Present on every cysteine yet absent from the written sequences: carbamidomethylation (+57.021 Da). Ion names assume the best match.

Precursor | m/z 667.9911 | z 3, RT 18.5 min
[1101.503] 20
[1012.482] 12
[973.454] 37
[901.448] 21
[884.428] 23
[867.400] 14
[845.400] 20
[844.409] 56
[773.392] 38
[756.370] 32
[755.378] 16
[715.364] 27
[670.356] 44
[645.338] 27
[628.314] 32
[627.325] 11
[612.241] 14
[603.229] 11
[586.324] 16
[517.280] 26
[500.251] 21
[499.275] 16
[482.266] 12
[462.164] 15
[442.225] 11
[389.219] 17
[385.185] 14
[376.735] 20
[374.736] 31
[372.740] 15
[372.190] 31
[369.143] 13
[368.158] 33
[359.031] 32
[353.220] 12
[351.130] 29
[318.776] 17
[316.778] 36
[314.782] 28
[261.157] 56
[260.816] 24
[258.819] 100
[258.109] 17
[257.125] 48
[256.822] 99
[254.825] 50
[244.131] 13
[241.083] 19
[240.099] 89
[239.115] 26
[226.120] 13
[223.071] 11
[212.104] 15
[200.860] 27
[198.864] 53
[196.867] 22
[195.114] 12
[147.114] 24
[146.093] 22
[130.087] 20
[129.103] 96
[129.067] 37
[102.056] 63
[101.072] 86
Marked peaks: 101.072 = immonium Q, 102.056 = immonium E, 129.103 = y1-H2O, 130.087 = y1-NH3, 147.114 = y1, 195.114 = y3(2+), 244.131 = y2-NH3, 261.157 = y2, 353.220 = b3-H2O, 372.190 = y3-NH3, 385.185 = internal QQQ, 389.219 = y3, 482.266 = b4-NH3, 500.251 = y4-NH3, 517.280 = y4, 586.324 = b5, 628.314 = y5-NH3, 645.338 = y5, 715.364 = b6, 756.370 = y6-NH3, 773.392 = y6, 844.409 = b7, 884.428 = y7-NH3, 901.448 = y7, 973.454 = b8, 1012.482 = y8-NH3, 1101.503 = b9
Top candidate: KLEQSEEEQQQQQQNK
Chance of being right: 99%
Modified residues: none
Elemental formula: C80H132N26O34
Precursor error: +5.8 ppm
Matched intensity: 43%
Bonds covered: 11 of 15
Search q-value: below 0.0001
Protein match: 26S proteasome regulatory subunit RPN1 (RPN1, A0A1D8PFL7)
Location: 629-644
Taxon: Candida albicans

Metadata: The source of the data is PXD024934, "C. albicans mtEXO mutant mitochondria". Sample organism: Candida albicans. Experimental condition: material: isolated mitochondria; extract: FASP trypsin digest. The sample was digested using trypsin. The fragmentation method was HCD, and the measurements were made on LTQ Orbitrap Elite.